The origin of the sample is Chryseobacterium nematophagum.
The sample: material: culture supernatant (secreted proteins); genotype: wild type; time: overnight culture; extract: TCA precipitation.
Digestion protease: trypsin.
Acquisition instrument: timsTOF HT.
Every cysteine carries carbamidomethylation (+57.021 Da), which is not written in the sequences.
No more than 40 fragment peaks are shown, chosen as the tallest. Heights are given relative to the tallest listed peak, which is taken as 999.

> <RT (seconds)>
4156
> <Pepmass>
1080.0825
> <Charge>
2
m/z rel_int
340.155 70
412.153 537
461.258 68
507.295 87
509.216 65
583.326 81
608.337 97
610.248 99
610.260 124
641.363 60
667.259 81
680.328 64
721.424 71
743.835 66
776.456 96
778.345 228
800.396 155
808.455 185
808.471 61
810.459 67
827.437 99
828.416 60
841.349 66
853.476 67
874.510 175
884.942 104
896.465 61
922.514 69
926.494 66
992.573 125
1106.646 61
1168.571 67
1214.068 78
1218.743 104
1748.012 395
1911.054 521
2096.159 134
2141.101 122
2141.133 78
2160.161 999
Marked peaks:
507.295 y4
608.337 y5
721.424 y6
808.455 y7
992.573 y9
1218.743 y11
1748.012 y16
874.510 y16 2+
1911.054 y17
412.153 b3
509.216 b4
610.260 b5
778.345 b7
Best candidate: TM[Oxidation]YPTPAYLIALSITNFVK, very strong, 99%
Formula: C102H159N21O28S | Calculated mass: 2158.1384 Da | Precursor mass error: +5.6 ppm | Backbone bonds with an ion: 11 of 18 | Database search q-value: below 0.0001 | Precursor neutral mass: 2158.150 Da